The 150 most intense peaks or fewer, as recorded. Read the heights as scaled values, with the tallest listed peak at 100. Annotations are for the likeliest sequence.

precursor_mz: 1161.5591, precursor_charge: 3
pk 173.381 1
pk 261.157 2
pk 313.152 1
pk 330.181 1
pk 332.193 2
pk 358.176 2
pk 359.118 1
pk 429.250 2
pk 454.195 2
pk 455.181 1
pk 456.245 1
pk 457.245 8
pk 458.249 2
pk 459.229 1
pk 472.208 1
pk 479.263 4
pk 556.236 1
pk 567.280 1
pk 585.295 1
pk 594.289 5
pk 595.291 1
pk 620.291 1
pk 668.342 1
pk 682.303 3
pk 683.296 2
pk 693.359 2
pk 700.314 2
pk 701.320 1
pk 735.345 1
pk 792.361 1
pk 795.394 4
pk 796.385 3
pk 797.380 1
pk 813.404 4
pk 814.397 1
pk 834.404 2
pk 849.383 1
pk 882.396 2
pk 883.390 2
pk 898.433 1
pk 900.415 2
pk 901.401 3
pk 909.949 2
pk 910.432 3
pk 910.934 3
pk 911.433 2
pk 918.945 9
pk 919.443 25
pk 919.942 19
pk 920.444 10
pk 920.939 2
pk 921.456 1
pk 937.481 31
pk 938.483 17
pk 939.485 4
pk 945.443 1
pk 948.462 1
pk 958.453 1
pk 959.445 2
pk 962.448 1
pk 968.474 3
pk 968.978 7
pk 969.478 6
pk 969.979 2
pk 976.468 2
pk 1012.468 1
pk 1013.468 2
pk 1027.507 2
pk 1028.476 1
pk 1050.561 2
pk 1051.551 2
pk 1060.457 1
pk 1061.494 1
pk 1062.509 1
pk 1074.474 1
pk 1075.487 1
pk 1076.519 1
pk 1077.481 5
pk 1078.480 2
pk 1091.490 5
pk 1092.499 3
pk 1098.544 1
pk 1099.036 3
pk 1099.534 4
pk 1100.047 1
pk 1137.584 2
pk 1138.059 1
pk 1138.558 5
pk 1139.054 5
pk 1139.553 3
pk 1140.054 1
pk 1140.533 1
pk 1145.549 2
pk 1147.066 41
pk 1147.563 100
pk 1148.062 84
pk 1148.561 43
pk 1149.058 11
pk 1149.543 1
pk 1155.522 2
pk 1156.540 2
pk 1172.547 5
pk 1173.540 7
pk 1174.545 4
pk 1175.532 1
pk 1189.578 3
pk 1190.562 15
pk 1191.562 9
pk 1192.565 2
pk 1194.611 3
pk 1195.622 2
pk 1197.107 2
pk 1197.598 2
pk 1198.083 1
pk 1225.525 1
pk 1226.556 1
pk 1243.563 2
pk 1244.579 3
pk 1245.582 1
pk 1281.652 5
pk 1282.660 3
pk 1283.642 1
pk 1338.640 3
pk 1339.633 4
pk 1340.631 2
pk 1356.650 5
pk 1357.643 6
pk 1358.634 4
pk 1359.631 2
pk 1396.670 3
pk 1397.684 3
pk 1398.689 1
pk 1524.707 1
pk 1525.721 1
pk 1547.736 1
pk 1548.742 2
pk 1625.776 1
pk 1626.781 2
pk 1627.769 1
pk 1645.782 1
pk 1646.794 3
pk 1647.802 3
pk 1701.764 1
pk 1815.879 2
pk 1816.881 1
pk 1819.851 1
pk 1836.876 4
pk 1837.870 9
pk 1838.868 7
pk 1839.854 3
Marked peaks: 261.157 y2 +NK, 332.193 y3 +A, 479.263 y4 +F, 594.289 y5 +D, 693.359 y6 +V, 937.481 y8 +PF, 1050.561 y9 +I, 1137.584 y10 +S, 1194.611 y11 +G, 1281.652 y12 +S, 1396.670 y13 +D, 1524.707 y14 +Q, 1625.776 y15 +T, 1836.876 y17 +PN, 918.945 y17^2, 968.474 y18^2 +V, 1098.544 y20^2 +PY, 1147.066 y21^2 +P, 359.118 b3 +END, 472.208 b4 +L, 585.295 b5 +L, 700.314 b6 +N[+0.9840], 813.404 b7 +L, 976.468 b8 +Y, 1091.490 b9 +D, 1190.562 b10 +V, 1547.736 b13 +PPY, 1646.794 b14 +V, 1819.851 y17-NH3, 909.949 y17-H2O^2, 910.432 y17-NH3^2, 1138.059 y21-H2O^2, 1138.558 y21-NH3^2, 454.195 b4-H2O, 455.181 b4-NH3, 567.280 b5-H2O, 682.303 b6-H2O, 683.296 b6-NH3, 795.394 b7-H2O, 796.385 b7-NH3, 958.453 b8-H2O, 959.445 b8-NH3, 1074.474 b9-NH3, 1172.547 b10-H2O, 1173.540 b10-NH3, 313.152 int(PNT), 358.176 int(PPY), 456.245 int(NDLL), 457.245 int(VPPY), 556.236 int(PNTQD), 668.342 int(PPYVPN), 458.249 int(VPPY) 13C, 595.291 y5 13C, 701.320 b6 13C, 910.934 y17-NH3^2 13C, 911.433 y17-NH3^2 13C2, 938.483 y8 13C, 939.485 y8 13C2, 968.978 y18^2 13C, 969.478 y18^2 13C2, 969.979 y18^2 13C3, 1075.487 b9-NH3 13C, 1092.499 b9 13C, 1099.036 y20^2 13C, 1099.534 y20^2 13C2, 1139.054 y21-NH3^2 13C, 1139.553 y21-NH3^2 13C2, 1140.054 y21-NH3^2 13C3, 1147.563 y21^2 13C, 1148.062 y21^2 13C2, 1148.561 y21^2 13C3, 1174.545 b10-NH3 13C, 1191.562 b10 13C, 1192.565 b10 13C2, 1195.622 y11 13C, 1282.660 y12 13C, 1397.684 y13 13C, 1398.689 y13 13C2, 1525.721 y14 13C, 1548.742 b13 13C, 1626.781 y15 13C, 1647.802 b14 13C, 1837.870 y17 13C, 1838.868 y17 13C2
First choice: ENDLLN[+0.9840]LYDVPPYVPNTQDSGSIPFVDFANK
Confidence: 99%
Other possibilities: none
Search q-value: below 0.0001
Protein match: DUF929 domain-containing protein (FEAC_12650, A0A0D8FV04)
Position in protein: 179-209
Taxon: Ferrimicrobium acidiphilum

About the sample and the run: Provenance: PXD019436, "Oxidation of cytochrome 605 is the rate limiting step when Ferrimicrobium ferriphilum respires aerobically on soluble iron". The origin of the sample is Ferrimicrobium acidiphilum DSM 19497. Recorded for this sample: strain: DSM 19497; material: cells. Digestion protease: trypsin. The instrument was Orbitrap Fusion, and the fragmentation method was HCD.